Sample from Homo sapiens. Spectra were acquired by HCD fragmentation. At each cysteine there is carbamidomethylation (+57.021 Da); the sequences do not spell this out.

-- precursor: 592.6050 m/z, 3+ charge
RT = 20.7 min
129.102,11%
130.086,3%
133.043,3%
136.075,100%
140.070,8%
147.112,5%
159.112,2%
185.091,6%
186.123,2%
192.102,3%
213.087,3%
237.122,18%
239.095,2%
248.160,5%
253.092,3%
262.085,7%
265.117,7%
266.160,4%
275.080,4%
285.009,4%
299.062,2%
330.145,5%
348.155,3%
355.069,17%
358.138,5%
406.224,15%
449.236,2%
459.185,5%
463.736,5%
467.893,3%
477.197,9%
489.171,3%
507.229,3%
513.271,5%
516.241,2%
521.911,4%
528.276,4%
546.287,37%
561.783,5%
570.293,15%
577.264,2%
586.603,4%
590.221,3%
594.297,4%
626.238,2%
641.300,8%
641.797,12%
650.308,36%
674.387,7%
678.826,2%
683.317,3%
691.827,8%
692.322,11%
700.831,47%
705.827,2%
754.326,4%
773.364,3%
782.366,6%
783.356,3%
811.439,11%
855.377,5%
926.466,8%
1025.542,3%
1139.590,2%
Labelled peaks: 147.112 y1 +K; 248.160 y2 +T; 449.236 y4 +SN; 546.287 y5 +P; 674.387 y6 +K; 811.439 y7 +H; 406.224 y7++; 926.466 y8 +D; 463.736 y8++; 1025.542 y9 +V; 513.271 y9++; 570.293 y10++ +N; 650.308 y11++ +C; 700.831 y12++ +T; 782.366 y13++ +Y; 521.911 y13+++; 213.087 b2 +[Gln->pyro-Glu]-QT; 477.197 b4 +YT; 129.102 y1-H2O; 130.086 y1-NH3; 528.276 y5-H2O; 561.783 y10-NH3++; 641.300 y11-H2O++; 641.797 y11-NH3++; 691.827 y12-H2O++; 692.322 y12-NH3++; 773.364 y13-H2O++; 358.138 b3-H2O; 459.185 b4-H2O; 185.091 a2; 348.155 a3; 586.603 parent-H2O+++; 237.122 int. TY-CO; 253.092 int. DH; 262.085 int. TC; 265.117 int. TY; 266.160 int. HK; 275.080 int. CN; 133.043 immonium C(cam); 136.075 immonium Y
Potential peptides:
1. [Gln->pyro-Glu]-QTYTCNVDHKPSNTK (confidence 99%)
Modifications: cyclisation to pyroglutamate on the N-terminus
Calculated mass: 1774.7944 Da
Error: -0.7 ppm
Share of listed intensity explained: 83%
Backbone bonds with an ion: 12 of 14
From protein: Immunoglobulin heavy constant gamma 2 (IGHG2, P01859)
Taxon: Homo sapiens
Neutral mass: 1774.793 Da